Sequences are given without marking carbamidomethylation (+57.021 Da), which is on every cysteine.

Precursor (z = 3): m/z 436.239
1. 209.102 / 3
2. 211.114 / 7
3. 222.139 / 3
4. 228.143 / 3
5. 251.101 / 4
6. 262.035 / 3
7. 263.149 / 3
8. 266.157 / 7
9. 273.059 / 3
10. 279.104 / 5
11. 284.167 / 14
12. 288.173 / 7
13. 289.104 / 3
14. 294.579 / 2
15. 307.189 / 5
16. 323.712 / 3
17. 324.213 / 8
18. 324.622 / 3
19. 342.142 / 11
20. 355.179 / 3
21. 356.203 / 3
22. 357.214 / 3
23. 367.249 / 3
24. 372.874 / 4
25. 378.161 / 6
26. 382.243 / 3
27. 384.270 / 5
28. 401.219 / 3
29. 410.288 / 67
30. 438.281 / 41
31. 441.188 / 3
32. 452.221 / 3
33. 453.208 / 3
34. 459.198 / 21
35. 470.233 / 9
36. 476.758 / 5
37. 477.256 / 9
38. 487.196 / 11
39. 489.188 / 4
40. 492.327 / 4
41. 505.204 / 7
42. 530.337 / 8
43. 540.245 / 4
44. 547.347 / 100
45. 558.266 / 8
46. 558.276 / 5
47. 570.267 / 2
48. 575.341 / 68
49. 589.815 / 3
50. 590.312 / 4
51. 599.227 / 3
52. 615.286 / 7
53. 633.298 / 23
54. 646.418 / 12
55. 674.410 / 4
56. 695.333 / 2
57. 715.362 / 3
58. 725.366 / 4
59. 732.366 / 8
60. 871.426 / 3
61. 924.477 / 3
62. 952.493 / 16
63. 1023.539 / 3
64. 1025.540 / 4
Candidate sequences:
1) ARPLHVYDAHK, probability 0.99
Mods: none
Molecular formula: C59H91N19O15
Monoisotopic mass: 1305.6942 Da
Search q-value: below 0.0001
Taxon: Caulobacter vibrioides
Fragment annotation: 228.14 = b2, 284.17 = y2, 288.17 = b5^2, 307.19 = b3-H2O, 410.29 = a4, 438.28 = b4, 452.22 = y4-H2O, 453.21 = y4-NH3, 470.23 = y4, 476.76 = b8^2, 487.20 = int(YDAH), 547.35 = a5, 575.34 = b5, 615.29 = y5-H2O, 633.30 = y5, 646.42 = a6, 674.41 = b6, 732.37 = y6, 952.49 = b8, 1023.54 = b9

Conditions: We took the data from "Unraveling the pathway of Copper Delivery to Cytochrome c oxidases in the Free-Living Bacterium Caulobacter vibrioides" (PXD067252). Sample organism: Caulobacter vibrioides NA1000. The sample: strain: NA1000; material: whole cells. Proteolytic enzyme: trypsin. Measurements were performed with timsTOF Pro as the instrument.